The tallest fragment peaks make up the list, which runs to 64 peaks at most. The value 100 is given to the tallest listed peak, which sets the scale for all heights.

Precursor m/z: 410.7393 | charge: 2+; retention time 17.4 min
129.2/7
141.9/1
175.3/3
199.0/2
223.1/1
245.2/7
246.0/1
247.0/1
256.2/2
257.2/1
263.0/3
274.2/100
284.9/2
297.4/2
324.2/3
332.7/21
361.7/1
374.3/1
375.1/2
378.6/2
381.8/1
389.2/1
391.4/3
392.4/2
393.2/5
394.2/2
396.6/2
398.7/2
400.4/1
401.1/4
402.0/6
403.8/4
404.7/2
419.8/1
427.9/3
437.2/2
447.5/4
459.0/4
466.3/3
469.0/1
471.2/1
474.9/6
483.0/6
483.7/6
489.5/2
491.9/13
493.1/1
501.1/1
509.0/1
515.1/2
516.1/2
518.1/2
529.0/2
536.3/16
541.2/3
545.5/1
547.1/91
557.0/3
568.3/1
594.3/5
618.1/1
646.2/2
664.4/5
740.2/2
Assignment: GVKFDVR (confidence 0.99)
PTMs: none; Molecular formula: C37H61N11O10; Theoretical neutral mass: 819.4603 Da; Mass error: +4.6 ppm; Matched intensity: 62%; Backbone bonds with an ion: 4 of 6; Protein: PTS system mannose-specific EIIAB component (C8U37_10881, A0A2T5IL11); Location: 298-304
Assigned peaks:
129.2: a_2
175.3: y_1
274.2: y_2
332.7: y_5^2+
536.3: y_4
547.1: b_5
664.4: y_5

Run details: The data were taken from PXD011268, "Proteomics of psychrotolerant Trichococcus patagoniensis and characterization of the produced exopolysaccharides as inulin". In terms of species, the sample is from Trichococcus patagoniensis. Conditions of this sample: strain: DSM 18806T; material: cells; treatment: growth at 0 °C; extract: French press lysate, in-gel tryptic digest; fraction: gel slice c. Enzyme used for proteolysis: trypsin. The fragmentation method was CID, and the measurements were made on LTQ Orbitrap. Fragment m/z values are accurate only to about 0.5.